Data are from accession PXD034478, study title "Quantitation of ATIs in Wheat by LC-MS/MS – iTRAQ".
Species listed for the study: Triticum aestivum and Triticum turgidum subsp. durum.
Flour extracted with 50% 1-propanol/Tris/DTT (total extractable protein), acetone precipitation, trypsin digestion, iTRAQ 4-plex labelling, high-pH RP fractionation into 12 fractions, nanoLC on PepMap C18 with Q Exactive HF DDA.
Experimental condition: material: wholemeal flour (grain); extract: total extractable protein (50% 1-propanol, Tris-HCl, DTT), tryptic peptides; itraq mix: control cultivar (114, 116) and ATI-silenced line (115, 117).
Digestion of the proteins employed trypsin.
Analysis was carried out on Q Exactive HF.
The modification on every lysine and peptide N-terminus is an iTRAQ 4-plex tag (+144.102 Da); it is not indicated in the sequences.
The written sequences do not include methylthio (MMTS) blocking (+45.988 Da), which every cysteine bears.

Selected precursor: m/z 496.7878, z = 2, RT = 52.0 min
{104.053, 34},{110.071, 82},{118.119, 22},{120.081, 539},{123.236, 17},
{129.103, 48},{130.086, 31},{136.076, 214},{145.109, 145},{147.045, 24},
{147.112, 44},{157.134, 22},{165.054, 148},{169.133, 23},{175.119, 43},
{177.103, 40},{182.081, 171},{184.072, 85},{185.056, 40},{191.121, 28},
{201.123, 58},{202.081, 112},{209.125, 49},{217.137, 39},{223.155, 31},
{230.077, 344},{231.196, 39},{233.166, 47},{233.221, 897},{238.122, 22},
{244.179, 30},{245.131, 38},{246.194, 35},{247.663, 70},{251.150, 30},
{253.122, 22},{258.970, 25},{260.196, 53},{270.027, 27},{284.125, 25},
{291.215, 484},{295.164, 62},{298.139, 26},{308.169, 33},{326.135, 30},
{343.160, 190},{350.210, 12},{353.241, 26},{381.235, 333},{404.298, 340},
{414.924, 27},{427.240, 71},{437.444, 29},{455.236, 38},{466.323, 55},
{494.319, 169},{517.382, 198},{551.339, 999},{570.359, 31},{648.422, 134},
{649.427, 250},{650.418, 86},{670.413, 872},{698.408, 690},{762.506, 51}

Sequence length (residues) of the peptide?
A total of 7 residues.

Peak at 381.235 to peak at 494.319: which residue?
The distance between the peaks is 113.084, which fits the residue mass of leucine or isoleucine (L/I), 113.084.

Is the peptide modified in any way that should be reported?
No, none.

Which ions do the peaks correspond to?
[(182.08, "y1"), (295.16, "y2"), (244.18, "b1"), (381.24, "b2"), (494.32, "b3"), (551.34, "b4"), (698.41, "b5"), (353.24, "a2"), (466.32, "a3"), (670.41, "a5"), (308.17, "internal HLG"), (455.24, "internal HLGF"), (110.07, "imm H"), (120.08, "imm F"), (136.08, "imm Y"), (145.11, "cleaved tag")]

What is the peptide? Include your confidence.
1. VHLGFIY	98%

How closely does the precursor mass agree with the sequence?
The calculated value is m/z 496.7879, and the resulting error is -0.2 ppm.

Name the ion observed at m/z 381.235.
You are looking at b2 at m/z 381.235, which corresponds to the first 2 residues (VH), charge 1+.

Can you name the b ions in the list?
b1, b2, b3, b4 and b5.